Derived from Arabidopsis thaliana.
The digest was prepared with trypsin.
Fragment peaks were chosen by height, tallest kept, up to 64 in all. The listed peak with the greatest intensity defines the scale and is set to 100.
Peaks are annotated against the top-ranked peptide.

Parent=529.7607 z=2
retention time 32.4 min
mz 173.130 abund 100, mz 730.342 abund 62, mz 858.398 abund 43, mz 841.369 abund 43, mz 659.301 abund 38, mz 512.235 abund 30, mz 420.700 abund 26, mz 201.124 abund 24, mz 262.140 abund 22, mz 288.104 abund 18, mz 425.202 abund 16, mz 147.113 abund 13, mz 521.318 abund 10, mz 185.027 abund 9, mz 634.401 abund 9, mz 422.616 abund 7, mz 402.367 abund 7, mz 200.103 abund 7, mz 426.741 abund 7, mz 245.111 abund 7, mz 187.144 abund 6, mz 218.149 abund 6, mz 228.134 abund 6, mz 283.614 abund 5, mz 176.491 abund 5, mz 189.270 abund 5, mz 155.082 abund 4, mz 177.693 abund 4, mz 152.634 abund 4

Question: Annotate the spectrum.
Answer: 147.113 y1 +K, 262.140 y2 +D, 425.202 y3 +Y, 512.235 y4 +S, 659.301 y5 +F, 730.342 y6 +A, 858.398 y7 +Q, 201.124 b2 +SL, 245.111 y2-NH3, 841.369 y7-NH3, 420.700 y7-H2O 2+, 173.130 a2, 200.103 int QA

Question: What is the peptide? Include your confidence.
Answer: {"SLQAFSYDK": "near certain"}

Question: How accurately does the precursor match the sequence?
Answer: m/z (calc) = 529.7613; error = -1.1 ppm.

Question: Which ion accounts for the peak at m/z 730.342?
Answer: m/z 730.342 represents y6, namely the last 6 residues (AFSYDK), charge 1+.

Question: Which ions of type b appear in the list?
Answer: b2.

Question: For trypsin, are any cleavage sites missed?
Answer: It has none.